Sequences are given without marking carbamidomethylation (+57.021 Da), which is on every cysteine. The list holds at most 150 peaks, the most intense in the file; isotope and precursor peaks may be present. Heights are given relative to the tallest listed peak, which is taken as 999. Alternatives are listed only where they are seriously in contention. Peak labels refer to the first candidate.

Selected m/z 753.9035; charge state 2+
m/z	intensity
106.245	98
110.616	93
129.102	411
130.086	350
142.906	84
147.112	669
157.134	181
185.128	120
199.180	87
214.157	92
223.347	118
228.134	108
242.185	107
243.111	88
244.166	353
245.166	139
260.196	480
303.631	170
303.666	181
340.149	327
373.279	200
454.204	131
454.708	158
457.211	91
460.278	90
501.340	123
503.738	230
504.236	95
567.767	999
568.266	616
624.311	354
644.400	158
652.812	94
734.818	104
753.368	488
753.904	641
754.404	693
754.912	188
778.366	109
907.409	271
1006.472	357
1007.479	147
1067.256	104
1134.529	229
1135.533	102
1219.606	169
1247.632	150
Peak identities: 147.112 [y1 +K]; 260.196 [y2 +I]; 373.279 [y3 +I]; 501.340 [y4 +Q]; 457.211 [b4]; 778.366 [b7 +PSH]; 907.409 [b8 +E]; 454.204 [b8^2]; 1006.472 [b9 +V]; 503.738 [b9^2]; 1134.529 [b10 +Q]; 567.767 [b10^2]; 624.311 [b11^2 +I]; 129.102 [y1-H2O]; 130.086 [y1-NH3]; 242.185 [y2-H2O]; 753.904 [prec^2]; 228.134 [internal VQ]; 504.236 [b9^2+i]; 568.266 [b10^2+i]; 754.404 [prec^2+i]; 754.912 [prec^2+2i]; 1007.479 [b9+i]; 1135.533 [b10+i]
Proposed sequence: NGERPSHEVQIIK [99%]
Modified residues: none
Formula: C64H107N21O21
Precursor mass error: -1.7 ppm
Cleavages seen: 7 of 12
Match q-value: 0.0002
Order taken from the database: N1-R4, P5-H7

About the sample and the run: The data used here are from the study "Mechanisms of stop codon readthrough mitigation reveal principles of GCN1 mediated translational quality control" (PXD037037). Organisms in this study: Caenorhabditis elegans and Homo sapiens. Worm lysates were used for GFP-Trap or UV-crosslinked biotinylated-probe mRNA pull-down. Bound proteins were digested on-bead with the iST kit (trypsin) and measured label-free on a Q Exactive HF. Proteolysis was carried out with trypsin. The spectra come from Q Exactive HF, and fragmentation was by HCD.